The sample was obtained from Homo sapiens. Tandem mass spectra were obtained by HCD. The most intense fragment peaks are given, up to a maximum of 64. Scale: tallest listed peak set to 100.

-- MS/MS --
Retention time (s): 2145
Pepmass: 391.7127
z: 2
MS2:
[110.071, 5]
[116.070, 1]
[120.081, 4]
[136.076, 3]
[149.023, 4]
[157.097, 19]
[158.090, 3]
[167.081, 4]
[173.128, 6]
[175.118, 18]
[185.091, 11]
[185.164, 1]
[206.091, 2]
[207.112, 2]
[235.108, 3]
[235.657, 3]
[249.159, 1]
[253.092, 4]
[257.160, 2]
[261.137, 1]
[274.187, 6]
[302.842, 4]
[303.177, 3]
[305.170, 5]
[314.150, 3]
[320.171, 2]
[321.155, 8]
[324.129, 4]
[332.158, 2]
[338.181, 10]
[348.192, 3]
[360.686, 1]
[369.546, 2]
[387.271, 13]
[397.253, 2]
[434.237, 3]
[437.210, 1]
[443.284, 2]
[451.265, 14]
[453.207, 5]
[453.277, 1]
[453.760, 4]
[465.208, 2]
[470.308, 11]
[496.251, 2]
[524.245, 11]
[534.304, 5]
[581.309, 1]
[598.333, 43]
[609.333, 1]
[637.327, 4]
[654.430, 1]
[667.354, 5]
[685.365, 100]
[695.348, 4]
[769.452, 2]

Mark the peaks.
120.081	Imm-F
136.076	Imm-Y
157.097	a2
158.090	y1-NH3
167.081	b2-H2O
175.118	y1
185.091	b2
207.112	internal-SF-CO
235.108	internal-SF
314.150	b3-H2O
320.171	y2-H2O
321.155	y2-NH3
332.158	b3
338.181	y2
348.192	internal-SFL
434.237	y3-NH3
451.265	y3
581.309	y4-NH3
598.333	y4
667.354	y5-H2O
685.365	y5

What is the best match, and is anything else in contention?
PSFLYR
ID confidence: 0.99

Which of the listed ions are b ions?
b2 and b3.